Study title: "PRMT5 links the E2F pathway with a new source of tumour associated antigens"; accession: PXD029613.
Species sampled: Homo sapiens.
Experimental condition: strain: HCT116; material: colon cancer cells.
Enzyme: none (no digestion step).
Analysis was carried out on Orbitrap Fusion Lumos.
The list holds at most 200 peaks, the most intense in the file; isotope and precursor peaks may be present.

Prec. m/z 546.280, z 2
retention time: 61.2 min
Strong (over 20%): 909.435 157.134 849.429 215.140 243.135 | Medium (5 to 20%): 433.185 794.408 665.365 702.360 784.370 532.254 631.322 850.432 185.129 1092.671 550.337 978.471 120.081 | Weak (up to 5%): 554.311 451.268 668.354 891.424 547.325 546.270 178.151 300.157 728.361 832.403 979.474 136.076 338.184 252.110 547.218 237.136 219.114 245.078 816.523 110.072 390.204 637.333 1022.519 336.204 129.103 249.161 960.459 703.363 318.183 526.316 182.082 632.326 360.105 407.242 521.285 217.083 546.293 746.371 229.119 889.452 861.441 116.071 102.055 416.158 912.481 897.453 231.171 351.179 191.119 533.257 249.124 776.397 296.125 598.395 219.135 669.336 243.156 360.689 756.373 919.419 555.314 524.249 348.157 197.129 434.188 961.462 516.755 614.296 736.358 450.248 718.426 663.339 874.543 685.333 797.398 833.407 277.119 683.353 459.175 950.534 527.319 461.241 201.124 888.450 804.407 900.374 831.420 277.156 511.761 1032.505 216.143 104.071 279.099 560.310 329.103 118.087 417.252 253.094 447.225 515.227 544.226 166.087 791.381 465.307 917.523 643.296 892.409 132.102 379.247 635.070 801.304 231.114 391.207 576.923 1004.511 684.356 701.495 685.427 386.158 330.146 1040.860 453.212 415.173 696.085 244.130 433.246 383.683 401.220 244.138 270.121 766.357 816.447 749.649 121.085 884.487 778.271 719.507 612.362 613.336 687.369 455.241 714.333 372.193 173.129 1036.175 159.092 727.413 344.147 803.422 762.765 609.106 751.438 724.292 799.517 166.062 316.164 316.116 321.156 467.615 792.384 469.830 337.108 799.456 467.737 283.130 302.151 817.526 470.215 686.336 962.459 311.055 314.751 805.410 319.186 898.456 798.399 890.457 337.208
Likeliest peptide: LEFAVVHNY
Assignment confidence: 99%
Modifications: none; Molecular formula: C52H74N12O14; Theoretical neutral mass: 1090.5447 Da; Backbone bonds with an ion: 8 of 8; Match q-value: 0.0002; Source protein: N-acetylaspartate synthetase (NAT8L, Q8N9F0); Organism: Homo sapiens
Peaks accounted for:
- 182.08: y(1)+
- 296.13: y(2)+
- 433.19: y(3)+
- 532.25: y(4)+
- 631.32: y(5)+
- 316.16: y(5)++
- 702.36: y(6)+
- 849.43: y(7)+
- 978.47: y(8)+
- 243.14: b(2)+
- 390.20: b(3)+
- 461.24: b(4)+
- 560.31: b(5)+
- 279.10: y(2)-NH3+
- 415.17: y(3)-H2O+
- 416.16: y(3)-NH3+
- 515.23: y(4)-NH3+
- 614.30: y(5)-NH3+
- 685.33: y(6)-NH3+
- 832.40: y(7)-NH3+
- 960.46: y(8)-H2O+
- 372.19: b(3)-H2O+
- 215.14: a(2)+
- 433.25: a(4)+
- 318.18: internal FAV
- 330.15: internal EFA-H2O
- 336.20: internal VVH
- 348.16: internal EFA
- 351.18: internal VHN
- 407.24: internal AVVH
- 417.25: internal FAVV
- 447.23: internal EFAV
- 450.25: internal VVHN
- 102.06: Imm-E
- 110.07: Imm-H
- 120.08: Imm-F
- 136.08: Imm-Y
- 121.09: Imm-F isotope
- 216.14: a(2)+ isotope
- 244.14: b(2)+ isotope
- 319.19: internal FAV isotope
- 337.21: internal VVH isotope
- 391.21: b(3)+ isotope
- 434.19: y(3)+ isotope
- 533.26: y(4)+ isotope
- 632.33: y(5)+ isotope
- 686.34: y(6)-NH3+ isotope
- 703.36: y(6)+ isotope
- 833.41: y(7)-NH3+ isotope
- 850.43: y(7)+ isotope
- 961.46: y(8)-H2O+ isotope
- 962.46: y(8)-H2O+ 2nd isotope
- 979.47: y(8)+ isotope